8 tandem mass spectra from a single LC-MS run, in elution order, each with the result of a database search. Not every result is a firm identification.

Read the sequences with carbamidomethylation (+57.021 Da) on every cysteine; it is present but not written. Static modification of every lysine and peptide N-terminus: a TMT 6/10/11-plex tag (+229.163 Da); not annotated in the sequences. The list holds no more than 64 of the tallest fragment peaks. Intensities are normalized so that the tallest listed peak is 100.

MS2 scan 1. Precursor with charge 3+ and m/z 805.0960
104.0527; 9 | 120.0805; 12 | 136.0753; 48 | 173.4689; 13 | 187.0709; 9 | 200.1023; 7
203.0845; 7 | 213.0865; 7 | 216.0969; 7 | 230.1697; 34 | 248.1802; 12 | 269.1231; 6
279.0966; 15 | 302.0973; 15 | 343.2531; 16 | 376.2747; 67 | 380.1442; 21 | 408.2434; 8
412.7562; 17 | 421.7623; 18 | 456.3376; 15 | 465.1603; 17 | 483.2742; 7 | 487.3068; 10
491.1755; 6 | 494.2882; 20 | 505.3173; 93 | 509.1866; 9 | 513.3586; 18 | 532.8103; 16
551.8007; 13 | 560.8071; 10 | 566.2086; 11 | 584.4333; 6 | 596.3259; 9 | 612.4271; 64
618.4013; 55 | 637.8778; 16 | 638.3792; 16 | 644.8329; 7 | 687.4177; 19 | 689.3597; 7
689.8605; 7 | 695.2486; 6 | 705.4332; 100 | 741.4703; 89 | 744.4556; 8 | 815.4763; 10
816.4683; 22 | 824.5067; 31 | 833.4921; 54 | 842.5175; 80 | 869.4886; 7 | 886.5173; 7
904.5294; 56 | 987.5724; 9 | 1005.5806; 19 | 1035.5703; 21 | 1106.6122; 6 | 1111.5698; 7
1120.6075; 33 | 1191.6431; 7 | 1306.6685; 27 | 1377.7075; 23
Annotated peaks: 705.4332 = y4, 505.3173 = y2, 741.4703 = b5, 842.5175 = b6, 376.2747 = y1, 612.4271 = b4, 904.5294 = y6, 618.4013 = y3, 833.4921 = y5, 136.0753 = imm. Y, 230.1697 = intact tag, 1120.6075 = b8, 824.5067 = b6-H2O, 1306.6685 = b10, 1377.7075 = b11, 816.4683 = y5-NH3, 380.1442 = int(TYD), 1035.5703 = y7, 1005.5806 = b7, 687.4177 = y4-H2O, 513.3586 = b3, 465.1603 = int(YDAD), 343.2531 = b1, 302.0973 = int(DAD), 456.3376 = b2, 279.0966 = int(YD), 815.4763 = y5-H2O, 487.3068 = y2-H2O, 987.5724 = b7-H2O, 187.0709 = int(DA), 509.1866 = int(ETYD), 104.0527 = imm. M, 408.2434 = y5-H2O^2, 1191.6431 = b9, 200.1023 = int(AQ), 886.5173 = y6-H2O, 216.0969 = int(QS), 203.0845 = int(AM), 1106.6122 = y8, 584.4333 = a4
Likeliest peptide: IIGVETYDADAMAQSLEK with an M+1 precursor, high, 99%
Calculated monoisotopic mass: 2411.2660 Da | Matched intensity: 82% | From protein: Threonine dehydratase (CTHT_0048140, G0SAX5) | Taxon: Chaetomium thermophilum | Order not shown by the fragments: none

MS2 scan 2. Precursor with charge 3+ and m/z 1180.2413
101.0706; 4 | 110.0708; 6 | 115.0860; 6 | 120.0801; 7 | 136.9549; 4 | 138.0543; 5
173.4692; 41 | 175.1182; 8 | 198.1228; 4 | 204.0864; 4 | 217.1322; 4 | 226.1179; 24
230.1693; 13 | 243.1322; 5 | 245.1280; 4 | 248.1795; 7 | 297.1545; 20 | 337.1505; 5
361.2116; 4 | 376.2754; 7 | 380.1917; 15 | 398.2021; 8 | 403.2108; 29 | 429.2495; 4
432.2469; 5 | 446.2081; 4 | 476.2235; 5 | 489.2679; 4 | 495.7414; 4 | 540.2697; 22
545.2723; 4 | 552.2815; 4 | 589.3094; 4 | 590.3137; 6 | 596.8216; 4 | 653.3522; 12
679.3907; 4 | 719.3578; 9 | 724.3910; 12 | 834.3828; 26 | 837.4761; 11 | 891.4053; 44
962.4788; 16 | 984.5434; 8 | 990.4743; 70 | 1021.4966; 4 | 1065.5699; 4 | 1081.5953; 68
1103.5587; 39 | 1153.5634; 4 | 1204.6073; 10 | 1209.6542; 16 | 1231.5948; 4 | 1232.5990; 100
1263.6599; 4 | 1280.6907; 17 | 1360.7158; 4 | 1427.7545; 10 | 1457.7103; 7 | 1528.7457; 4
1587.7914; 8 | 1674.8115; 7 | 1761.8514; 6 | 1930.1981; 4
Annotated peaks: 1232.5990 = b10, 990.4743 = b8, 1081.5953 = y9, 891.4053 = b7, 1103.5587 = b9, 403.2108 = y3, 834.3828 = b6, 226.1179 = int(PQ), 540.2697 = y4, 297.1545 = int(PQA), 1280.6907 = y11, 962.4788 = a8, 1209.6542 = y10, 230.1693 = intact tag, 653.3522 = y5, 724.3910 = y6, 837.4761 = y7, 1427.7545 = y12, 1204.6073 = a10, 719.3578 = b5, 175.1182 = y1, 398.2021 = int(PQAT), 1587.7914 = y13, 984.5434 = y8, 120.0801 = imm. F, 1674.8115 = y14, 1457.7103 = b12, 590.3137 = b4, 110.0708 = imm. H, 1761.8514 = y15, 243.1322 = int(LE), 432.2469 = b2, 596.8216 = y10-NH3^2, 429.2495 = int(PFLA), 245.1280 = int(PF), 217.1322 = int(PF-CO), 1153.5634 = y20^2, 198.1228 = int(PQ-CO), 101.0706 = imm. Q, 679.3907 = int(PFLALH), 1528.7457 = b13, 545.2723 = int(PQATF), 361.2116 = b1, 1263.6599 = y11-NH3, 489.2679 = b3
Likeliest peptide: MAGTEDGVLEPQATFSSCFAQPFLALHPMR with an M+1 precursor, high, 99%
Calculated monoisotopic mass: 3536.7094 Da | Matched intensity: 84% | From protein: Phosphoenolpyruvate carboxykinase (ATP) (CTHT_0044390, G0S935) | Taxon: Chaetomium thermophilum | Order not shown by the fragments: P11-Q12, T14-F15, P28-M29

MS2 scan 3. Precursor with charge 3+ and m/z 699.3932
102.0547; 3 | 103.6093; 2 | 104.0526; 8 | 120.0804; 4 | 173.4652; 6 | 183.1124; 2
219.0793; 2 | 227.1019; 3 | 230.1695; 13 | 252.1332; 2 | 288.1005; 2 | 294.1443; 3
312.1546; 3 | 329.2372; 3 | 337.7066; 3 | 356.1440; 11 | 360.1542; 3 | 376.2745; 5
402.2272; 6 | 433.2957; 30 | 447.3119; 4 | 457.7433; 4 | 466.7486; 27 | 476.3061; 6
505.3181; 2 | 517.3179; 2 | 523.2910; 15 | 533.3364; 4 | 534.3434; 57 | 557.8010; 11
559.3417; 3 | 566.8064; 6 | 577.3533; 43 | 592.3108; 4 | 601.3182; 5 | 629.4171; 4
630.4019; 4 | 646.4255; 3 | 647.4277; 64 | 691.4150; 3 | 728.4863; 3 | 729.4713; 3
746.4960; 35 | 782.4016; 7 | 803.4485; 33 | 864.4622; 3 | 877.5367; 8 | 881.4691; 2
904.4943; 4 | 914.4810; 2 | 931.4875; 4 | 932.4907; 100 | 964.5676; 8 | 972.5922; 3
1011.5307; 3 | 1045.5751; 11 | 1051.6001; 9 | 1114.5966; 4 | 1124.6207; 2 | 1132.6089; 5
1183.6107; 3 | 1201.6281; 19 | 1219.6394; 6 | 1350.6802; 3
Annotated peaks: no ion series assigned
Likeliest peptide: no peptide assigned

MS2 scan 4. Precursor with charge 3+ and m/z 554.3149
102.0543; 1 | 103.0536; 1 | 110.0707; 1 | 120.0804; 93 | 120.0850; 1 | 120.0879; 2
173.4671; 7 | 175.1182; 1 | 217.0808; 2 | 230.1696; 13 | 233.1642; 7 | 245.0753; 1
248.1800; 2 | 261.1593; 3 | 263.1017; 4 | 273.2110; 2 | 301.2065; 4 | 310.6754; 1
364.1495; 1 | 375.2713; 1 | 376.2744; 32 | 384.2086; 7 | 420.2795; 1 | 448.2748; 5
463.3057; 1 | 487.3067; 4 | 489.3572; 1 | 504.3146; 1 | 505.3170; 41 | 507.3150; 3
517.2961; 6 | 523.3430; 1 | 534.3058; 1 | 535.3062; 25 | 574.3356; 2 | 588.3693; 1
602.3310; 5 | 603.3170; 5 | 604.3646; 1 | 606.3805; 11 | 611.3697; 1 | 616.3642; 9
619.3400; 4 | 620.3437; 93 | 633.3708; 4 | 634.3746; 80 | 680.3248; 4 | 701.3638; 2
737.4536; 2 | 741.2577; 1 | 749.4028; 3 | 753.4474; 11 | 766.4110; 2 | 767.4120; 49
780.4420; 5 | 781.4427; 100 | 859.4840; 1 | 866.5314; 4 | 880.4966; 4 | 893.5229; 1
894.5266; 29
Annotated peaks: 781.4427 = b5, 620.3437 = y3, 120.0804 = imm. F, 634.3746 = b4, 767.4120 = y4, 505.3170 = y2, 376.2744 = y1, 894.5266 = b6, 535.3062 = b3, 230.1696 = intact tag, 606.3805 = a4, 753.4474 = a5, 616.3642 = b4-H2O, 384.2086 = y4^2, 233.1642 = int(FL-CO), 517.2961 = b3-H2O, 448.2748 = b2, 603.3170 = y3-NH3, 602.3310 = y3-H2O, 880.4966 = y5, 301.2065 = b1, 866.5314 = a6, 263.1017 = int(FN[Deamidated]), 487.3067 = y2-H2O, 749.4028 = y4-H2O, 507.3150 = a3, 261.1593 = int(FL), 217.0808 = int(N[Deamidated]E-CO), 273.2110 = a1, 310.6754 = y3^2, 245.0753 = int(N[Deamidated]E), 420.2795 = a2, 102.0543 = imm. E
Likeliest peptide: AFSVFLFN[Deamidated]EK, high, 99%
Calculated monoisotopic mass: 1659.9278 Da | Matched intensity: 92% | From protein: isopentenyl-diphosphate Delta-isomerase (CTHT_0033420, G0S5S2) | Taxon: Chaetomium thermophilum | Order not shown by the fragments: none

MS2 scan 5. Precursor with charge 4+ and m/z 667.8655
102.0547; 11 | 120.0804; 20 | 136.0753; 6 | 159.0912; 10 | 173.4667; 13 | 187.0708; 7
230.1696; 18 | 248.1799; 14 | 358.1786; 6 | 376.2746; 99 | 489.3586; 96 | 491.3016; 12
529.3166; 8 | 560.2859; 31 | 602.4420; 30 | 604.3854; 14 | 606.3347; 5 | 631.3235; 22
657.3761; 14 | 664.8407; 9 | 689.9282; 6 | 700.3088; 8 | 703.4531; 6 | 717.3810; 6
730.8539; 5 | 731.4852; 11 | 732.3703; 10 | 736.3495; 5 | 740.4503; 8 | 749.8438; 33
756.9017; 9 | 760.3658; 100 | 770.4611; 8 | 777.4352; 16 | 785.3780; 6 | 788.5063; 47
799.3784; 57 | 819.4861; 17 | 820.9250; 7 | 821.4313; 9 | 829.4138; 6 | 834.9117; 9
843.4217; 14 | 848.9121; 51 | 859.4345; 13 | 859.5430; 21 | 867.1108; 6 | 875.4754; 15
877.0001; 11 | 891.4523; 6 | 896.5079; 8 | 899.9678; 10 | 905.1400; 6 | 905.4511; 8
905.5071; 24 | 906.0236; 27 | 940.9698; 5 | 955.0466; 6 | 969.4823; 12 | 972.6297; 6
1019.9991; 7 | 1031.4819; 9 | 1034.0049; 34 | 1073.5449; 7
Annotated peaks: no ion series assigned
Likeliest peptide: unassigned

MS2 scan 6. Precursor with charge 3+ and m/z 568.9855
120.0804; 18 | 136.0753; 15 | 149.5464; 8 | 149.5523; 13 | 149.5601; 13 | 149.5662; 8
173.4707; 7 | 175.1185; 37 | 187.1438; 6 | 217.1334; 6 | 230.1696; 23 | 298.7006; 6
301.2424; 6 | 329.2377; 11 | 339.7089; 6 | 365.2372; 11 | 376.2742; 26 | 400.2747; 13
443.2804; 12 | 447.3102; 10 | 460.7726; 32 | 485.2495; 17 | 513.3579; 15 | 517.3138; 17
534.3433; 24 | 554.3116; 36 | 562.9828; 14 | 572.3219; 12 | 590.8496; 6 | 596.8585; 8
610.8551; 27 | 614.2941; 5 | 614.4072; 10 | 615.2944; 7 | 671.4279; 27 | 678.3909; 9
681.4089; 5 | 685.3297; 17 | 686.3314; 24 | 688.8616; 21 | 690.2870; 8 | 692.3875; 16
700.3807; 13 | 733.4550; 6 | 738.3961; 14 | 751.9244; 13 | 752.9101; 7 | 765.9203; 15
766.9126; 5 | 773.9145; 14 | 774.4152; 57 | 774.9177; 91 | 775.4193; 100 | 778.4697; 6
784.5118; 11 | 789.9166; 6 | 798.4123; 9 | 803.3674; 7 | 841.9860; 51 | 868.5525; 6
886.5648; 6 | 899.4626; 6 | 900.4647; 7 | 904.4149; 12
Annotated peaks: no ion series assigned
Likeliest peptide: not identified

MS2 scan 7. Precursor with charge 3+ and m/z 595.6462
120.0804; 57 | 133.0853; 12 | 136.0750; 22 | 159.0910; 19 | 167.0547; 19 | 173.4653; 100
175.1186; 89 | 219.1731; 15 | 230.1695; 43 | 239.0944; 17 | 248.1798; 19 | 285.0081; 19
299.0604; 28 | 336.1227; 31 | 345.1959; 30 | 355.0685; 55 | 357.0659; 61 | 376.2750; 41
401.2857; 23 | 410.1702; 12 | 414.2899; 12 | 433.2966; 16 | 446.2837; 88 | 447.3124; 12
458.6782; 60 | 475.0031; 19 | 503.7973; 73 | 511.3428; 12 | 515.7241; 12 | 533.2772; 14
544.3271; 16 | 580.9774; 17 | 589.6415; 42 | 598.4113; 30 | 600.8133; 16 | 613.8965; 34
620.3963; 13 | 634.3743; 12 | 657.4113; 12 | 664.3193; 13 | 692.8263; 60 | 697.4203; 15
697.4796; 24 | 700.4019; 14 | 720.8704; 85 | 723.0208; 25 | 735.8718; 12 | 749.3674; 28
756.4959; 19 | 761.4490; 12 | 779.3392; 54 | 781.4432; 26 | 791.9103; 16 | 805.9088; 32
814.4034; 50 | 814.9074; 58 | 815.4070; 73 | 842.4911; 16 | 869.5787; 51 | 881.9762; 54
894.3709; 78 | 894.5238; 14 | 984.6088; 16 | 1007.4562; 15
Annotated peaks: 175.1186 = y1, 720.8704 = y12^2, 503.7973 = y8^2, 779.3392 = b5, 869.5787 = y7, 230.1695 = intact tag, 589.6415 = parent-H2O^3, 345.1959 = b1, 401.2857 = y3, 756.4959 = y6, 533.2772 = b3, 664.3193 = b4
Likeliest peptide: DTSMDDIILEILR and a sodium ion in place of a proton (+21.982 Da), position not fixed by the fragments, fairly high, 90%
From protein: Ribosome maturation protein SDO1 (CTHT_0026450, G0S6J6) | Taxon: Chaetomium thermophilum

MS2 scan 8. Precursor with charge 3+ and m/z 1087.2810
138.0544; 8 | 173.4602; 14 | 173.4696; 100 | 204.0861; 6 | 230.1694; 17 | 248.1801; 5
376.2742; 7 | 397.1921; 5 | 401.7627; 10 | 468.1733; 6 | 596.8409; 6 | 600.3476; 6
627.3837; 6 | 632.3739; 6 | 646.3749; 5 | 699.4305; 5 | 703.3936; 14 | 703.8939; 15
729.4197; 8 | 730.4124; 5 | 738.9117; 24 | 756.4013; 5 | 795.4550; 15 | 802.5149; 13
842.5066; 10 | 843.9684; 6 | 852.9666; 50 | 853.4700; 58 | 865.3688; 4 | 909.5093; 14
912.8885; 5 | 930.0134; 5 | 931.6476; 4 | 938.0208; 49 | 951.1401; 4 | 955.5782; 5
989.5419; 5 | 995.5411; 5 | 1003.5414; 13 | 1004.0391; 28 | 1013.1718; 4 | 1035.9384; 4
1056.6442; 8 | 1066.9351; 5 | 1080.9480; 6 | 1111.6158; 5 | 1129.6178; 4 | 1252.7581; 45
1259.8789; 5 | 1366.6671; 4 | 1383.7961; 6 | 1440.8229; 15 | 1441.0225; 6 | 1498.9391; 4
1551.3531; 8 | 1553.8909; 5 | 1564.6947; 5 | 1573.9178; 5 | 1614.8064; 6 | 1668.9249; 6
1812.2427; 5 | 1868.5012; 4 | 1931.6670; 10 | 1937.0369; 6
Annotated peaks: 853.4700 = b12^2 iso1, 852.9666 = b12^2, 938.0208 = b14^2, 1252.7581 = y12, 1004.0391 = b15^2 iso1, 738.9117 = b10^2, 230.1694 = intact tag, 795.4550 = b11^2, 703.8939 = b9^2 iso1, 1440.8229 = y14, 703.3936 = b9^2, 909.5093 = b13^2, 1003.5414 = b15^2, 802.5149 = b4, 401.7627 = b4^2, 842.5066 = y8, 1056.6442 = y10, 729.4197 = y7, 1668.9249 = y16, 1080.9480 = parent-NH3^3, 1383.7961 = y13, 843.9684 = b12-H2O^2, 596.8409 = b7^2, 646.3749 = b8^2, 1553.8909 = y15
Likeliest peptide: GTGKW[Oxidation]TSVNALDLGMPVTLIAEAVLAR with an M+2 precursor, fairly high, 95%
Calculated monoisotopic mass: 3256.8259 Da | Matched intensity: 59% | From protein: 6-phosphogluconate dehydrogenase, decarboxylating (CTHT_0060270, G0SEZ8) | Taxon: Chaetomium thermophilum | Order not shown by the fragments: G1-K4, W5-S7, P16-V17, T18-L19, A21-R27

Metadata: This one is from Thermochaetoides thermophila. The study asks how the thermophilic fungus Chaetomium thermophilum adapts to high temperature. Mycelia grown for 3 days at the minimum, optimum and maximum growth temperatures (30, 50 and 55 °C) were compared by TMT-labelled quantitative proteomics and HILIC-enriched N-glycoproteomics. Sample conditions: strain: CGMCC 3.17990; material: mycelium; medium: CCM medium; time: 3 days growth; temperature: 30, 50 and 55 °C mixed in one TMT set; fraction: 13. Digestion enzyme: trypsin. Setup: Q Exactive Plus, HCD.